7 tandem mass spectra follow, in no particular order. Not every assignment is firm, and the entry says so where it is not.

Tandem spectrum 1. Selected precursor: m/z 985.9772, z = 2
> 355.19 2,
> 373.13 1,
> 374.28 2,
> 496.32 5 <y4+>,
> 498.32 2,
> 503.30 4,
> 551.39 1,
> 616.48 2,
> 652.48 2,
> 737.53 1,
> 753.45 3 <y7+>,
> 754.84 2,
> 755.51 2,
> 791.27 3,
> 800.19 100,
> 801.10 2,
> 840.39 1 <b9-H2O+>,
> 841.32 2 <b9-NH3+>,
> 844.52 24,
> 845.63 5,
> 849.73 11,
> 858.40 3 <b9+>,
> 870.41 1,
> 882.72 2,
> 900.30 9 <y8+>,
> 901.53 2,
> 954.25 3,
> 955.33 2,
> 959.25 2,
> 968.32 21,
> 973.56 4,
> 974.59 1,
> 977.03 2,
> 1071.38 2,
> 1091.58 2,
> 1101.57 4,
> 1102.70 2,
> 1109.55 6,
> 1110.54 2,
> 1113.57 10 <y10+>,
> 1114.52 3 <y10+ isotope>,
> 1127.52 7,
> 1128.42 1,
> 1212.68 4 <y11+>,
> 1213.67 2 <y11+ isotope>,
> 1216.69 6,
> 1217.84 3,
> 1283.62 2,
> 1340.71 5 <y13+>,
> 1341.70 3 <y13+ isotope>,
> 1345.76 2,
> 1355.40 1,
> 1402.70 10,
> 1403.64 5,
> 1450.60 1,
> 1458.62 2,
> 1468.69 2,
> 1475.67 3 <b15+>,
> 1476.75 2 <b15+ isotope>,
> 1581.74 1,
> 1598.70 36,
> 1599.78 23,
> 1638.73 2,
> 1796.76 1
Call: GQVTNMGAVNVM(ox)TGVYTGR (strong, 90%) / ATTVPVGEDQEPMLEQAR (very weak, 5%)
Theoretical neutral mass: 1969.9350 Da | Precursor mass error: +2.5 ppm | Taxon: Bacteroides thetaiotaomicron

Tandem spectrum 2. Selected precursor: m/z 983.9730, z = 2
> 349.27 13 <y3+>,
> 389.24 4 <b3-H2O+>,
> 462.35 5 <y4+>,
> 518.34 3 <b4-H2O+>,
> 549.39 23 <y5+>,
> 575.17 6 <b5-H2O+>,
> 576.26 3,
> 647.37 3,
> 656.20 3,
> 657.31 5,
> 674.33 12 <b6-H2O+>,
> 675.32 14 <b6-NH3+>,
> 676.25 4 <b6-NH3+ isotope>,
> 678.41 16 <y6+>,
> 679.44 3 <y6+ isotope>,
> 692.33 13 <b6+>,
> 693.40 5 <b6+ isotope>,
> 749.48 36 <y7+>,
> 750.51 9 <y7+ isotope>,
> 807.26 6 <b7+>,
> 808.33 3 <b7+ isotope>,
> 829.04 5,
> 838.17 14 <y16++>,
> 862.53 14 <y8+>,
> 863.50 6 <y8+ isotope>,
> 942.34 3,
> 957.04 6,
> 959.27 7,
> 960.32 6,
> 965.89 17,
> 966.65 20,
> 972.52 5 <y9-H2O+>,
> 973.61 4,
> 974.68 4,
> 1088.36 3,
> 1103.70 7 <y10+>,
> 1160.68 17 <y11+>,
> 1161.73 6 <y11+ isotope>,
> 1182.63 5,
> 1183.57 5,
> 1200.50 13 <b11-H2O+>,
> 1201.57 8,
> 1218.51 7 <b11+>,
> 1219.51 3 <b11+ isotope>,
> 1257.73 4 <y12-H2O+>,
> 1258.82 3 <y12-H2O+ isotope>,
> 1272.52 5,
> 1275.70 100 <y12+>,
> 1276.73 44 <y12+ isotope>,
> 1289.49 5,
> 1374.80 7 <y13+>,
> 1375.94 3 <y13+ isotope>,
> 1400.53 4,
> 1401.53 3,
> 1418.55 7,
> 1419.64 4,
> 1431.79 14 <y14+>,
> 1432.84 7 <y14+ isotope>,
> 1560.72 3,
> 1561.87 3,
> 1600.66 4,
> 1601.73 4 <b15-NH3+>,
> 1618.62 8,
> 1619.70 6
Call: EYNEGVN(deam)GLQIAESISSR (very strong, 99%)
Theoretical neutral mass: 1965.9280 Da | Precursor mass error: +1.8 ppm | Taxon: Bacteroides thetaiotaomicron

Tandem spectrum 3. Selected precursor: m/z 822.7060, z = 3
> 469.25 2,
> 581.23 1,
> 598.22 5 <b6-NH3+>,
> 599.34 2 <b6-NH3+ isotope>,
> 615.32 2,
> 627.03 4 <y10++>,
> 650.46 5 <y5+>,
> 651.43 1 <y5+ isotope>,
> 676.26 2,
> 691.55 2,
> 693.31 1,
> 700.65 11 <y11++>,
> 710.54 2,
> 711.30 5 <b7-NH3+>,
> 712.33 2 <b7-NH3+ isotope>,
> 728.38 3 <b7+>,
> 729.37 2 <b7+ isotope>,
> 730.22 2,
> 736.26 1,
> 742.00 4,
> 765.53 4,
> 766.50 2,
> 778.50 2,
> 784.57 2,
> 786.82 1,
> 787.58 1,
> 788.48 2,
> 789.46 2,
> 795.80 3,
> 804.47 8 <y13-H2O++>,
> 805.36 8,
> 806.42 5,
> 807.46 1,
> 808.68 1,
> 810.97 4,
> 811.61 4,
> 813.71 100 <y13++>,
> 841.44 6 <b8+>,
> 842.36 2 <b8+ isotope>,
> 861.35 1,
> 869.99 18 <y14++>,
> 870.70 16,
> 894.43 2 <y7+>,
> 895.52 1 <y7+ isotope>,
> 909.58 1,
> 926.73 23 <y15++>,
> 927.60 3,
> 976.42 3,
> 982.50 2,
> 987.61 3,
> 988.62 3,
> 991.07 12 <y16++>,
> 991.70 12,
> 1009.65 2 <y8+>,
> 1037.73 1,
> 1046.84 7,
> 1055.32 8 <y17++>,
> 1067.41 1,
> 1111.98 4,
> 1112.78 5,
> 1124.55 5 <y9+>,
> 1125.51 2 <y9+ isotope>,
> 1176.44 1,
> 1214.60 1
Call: N(deam)GANQELLPEFKDDEDQEFAR (moderate, 75%) / NGAN(deam)QELLPEFKDDEDQEFAR (very weak, 15%) / NGANQ(deam)ELLPEFKDDEDQEFAR (very weak, 5%)
Taxon: Bacteroides thetaiotaomicron

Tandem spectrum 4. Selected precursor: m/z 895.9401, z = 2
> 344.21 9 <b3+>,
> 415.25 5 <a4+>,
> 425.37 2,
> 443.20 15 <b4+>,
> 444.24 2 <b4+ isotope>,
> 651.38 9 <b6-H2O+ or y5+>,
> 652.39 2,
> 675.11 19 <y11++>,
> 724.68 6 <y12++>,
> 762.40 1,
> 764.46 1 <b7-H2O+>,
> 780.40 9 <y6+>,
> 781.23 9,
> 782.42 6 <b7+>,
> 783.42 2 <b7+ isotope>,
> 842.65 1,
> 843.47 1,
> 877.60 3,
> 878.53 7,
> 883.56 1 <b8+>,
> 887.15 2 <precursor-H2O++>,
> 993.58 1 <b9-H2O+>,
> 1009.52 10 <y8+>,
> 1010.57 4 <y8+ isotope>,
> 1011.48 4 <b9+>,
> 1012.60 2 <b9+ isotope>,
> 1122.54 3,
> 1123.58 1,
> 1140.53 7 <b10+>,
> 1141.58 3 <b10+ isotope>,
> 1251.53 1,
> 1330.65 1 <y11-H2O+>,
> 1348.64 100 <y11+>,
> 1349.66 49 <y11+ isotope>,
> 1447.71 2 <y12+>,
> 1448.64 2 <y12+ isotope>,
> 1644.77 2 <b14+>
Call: TELVPEITQEPDYEK (very strong, 99%)
Theoretical neutral mass: 1789.8622 Da | Precursor mass error: +1.9 ppm | Taxon: Bacteroides thetaiotaomicron

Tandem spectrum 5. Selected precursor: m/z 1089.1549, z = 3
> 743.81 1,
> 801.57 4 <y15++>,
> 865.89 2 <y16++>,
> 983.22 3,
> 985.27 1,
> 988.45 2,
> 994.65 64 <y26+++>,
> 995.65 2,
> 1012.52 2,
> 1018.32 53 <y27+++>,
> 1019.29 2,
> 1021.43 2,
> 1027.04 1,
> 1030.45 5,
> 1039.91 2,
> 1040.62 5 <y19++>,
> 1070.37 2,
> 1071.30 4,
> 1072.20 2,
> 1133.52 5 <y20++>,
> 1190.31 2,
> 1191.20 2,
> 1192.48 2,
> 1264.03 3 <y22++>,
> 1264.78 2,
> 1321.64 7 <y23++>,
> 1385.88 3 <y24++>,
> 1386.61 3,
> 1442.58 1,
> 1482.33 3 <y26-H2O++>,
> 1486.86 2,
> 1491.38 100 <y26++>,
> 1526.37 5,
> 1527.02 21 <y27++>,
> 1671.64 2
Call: NVAPIEDFNWDAYEN(deam)GEAVTSASHEELEK (strong, 85%) / anything else (very weak, 15%)
Theoretical neutral mass: 3264.4371 Da | Precursor mass error: +1.8 ppm

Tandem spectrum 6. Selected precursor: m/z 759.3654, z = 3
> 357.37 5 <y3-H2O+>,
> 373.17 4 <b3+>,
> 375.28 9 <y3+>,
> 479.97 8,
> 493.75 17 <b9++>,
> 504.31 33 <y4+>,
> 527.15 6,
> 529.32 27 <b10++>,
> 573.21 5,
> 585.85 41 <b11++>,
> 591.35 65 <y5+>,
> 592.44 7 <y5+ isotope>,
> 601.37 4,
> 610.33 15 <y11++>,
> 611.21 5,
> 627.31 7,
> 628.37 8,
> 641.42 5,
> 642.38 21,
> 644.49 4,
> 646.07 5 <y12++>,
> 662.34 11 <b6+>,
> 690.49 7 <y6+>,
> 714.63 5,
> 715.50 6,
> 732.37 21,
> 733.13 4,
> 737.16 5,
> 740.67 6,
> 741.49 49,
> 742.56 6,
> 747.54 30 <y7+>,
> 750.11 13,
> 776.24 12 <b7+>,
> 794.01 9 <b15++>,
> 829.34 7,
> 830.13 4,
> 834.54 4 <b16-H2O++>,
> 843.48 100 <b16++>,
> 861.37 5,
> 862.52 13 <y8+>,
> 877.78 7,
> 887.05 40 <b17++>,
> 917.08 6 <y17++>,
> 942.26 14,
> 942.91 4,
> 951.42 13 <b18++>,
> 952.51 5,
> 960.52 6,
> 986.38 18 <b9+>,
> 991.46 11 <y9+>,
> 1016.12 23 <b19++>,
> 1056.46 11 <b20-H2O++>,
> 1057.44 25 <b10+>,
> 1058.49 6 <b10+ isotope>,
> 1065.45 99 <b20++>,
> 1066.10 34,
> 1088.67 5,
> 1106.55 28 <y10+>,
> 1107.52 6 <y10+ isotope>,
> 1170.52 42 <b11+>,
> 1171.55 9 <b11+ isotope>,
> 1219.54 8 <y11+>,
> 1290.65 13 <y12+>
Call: MQIAAM(ox)NPIAIDEDGVSEEVK (very strong, 98%)
Theoretical neutral mass: 2275.0712 Da | Precursor mass error: +1.4 ppm | Taxon: Bacteroides thetaiotaomicron

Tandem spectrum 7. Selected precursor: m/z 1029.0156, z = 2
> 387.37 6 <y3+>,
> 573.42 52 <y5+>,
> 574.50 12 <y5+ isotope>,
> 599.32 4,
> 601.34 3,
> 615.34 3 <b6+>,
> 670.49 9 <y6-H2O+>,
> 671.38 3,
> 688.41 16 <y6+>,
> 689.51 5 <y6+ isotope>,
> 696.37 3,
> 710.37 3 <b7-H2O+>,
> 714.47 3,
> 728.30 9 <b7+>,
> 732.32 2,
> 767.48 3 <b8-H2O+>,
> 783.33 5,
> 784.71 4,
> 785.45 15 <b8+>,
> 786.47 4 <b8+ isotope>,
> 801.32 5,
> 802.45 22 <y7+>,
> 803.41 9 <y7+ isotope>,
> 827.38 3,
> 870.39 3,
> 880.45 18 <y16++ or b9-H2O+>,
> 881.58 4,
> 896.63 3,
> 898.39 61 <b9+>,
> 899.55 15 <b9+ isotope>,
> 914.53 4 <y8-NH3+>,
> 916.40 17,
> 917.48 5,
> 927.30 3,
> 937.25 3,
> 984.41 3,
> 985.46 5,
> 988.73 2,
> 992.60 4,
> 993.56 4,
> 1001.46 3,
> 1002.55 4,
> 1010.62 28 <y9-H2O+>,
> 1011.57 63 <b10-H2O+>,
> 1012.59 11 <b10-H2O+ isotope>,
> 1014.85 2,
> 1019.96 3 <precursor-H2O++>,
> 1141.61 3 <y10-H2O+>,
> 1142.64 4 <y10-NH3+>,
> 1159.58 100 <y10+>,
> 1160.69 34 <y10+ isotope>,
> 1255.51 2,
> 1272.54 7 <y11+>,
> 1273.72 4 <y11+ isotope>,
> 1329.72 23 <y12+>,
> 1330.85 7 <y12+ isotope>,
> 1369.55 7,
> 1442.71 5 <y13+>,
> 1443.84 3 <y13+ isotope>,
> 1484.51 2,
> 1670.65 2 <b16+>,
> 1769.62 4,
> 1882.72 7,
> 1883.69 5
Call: AIIDSDLGIMPENN(deam)GEVIR (very strong, 98%)
Theoretical neutral mass: 2056.0147 Da | Precursor mass error: +1.0 ppm | Taxon: Bacteroides thetaiotaomicron

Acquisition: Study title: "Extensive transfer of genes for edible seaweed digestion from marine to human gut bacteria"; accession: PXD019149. The sample under study is from Bacteroides thetaiotaomicron. Cells harvested in mid-exponential phase; soluble proteome by sonication, then SDS-PAGE with 10 gel slices and trypsin digestion; nano-UPLC C18 reversed-phase on LTQ-Orbitrap. Cleaved with trypsin. Spectra were acquired on LTQ Orbitrap Classic. Fragment m/z values are accurate only to about 0.5.